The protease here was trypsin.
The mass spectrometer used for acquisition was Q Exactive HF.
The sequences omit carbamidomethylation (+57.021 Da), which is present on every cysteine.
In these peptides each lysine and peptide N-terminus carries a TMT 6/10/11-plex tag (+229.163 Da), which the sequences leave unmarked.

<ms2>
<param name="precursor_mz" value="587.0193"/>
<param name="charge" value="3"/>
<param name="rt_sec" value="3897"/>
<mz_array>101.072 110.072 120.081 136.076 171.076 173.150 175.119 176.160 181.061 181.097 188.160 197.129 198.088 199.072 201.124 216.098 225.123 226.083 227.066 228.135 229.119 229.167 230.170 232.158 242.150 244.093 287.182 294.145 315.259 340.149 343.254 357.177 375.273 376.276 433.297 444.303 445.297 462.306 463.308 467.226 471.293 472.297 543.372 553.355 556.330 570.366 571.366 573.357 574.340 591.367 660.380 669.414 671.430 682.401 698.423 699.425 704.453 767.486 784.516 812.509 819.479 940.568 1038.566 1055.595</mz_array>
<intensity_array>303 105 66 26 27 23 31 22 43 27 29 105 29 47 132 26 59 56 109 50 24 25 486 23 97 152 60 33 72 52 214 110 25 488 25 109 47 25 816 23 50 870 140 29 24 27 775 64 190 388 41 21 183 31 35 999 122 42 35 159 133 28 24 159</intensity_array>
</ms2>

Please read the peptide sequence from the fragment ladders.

Neutral precursor mass: 1758.036 Da, from m/z 587.0193 at charge 3+.

y ladder (C-terminus first), start = water + proton (19.018):
y1 376.276: +357.258 = K(+229.16)
y2 463.308: +87.032 = S
y3 591.367: +128.059 = Q
y4 704.453: +113.086 = L/I
y5 819.479: +115.026 = D
End of the y ladder to MH+: 939.56 = a gap, not read here

b series (read from the N-terminus; start 1.007, a proton):
b1 343.254: +342.247 = L/I with the terminal +229.16
b2 472.297: +129.043 = E
b3 571.366: +99.069 = V
b4 699.425: +128.059 = Q
b5 812.509: +113.084 = L/I
b6 940.568: +128.059 = Q
b7 1055.595: +115.027 = D

With a calculated mass of 1758.029 Da, LEVQLQDLQSK is the matched peptide. The mass differences alone cannot distinguish L from I.

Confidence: near certain
Peaks accounted for: y1 +K at 376.276, y2 +S at 463.308, y2++ at 232.158, y3 +Q at 591.367, y4 +L at 704.453, y5 +D at 819.479, b1 +L at 343.254, b2 +E at 472.297, b3 +V at 571.366, b4 +Q at 699.425, b5 +L at 812.509, b6 +Q at 940.568, b7 +D at 1055.595, y2-H2O at 445.297, y3-H2O at 573.357, y3-NH3 at 574.340, y3-H2O++ at 287.182, b3-H2O at 553.355, b4-NH3 at 682.401, b7-NH3 at 1038.566, a1 at 315.259, a2 at 444.303, a3 at 543.372, a4 at 671.430, a5 at 784.516, internal-QS-H2O at 198.088, internal-EV-CO at 201.124, internal-QS at 216.098, internal-VQ at 228.135, internal-EV at 229.119, internal-QL at 242.150, internal-QD at 244.093, internal-EVQ at 357.177, imm. Q at 101.072, whole tag at 230.170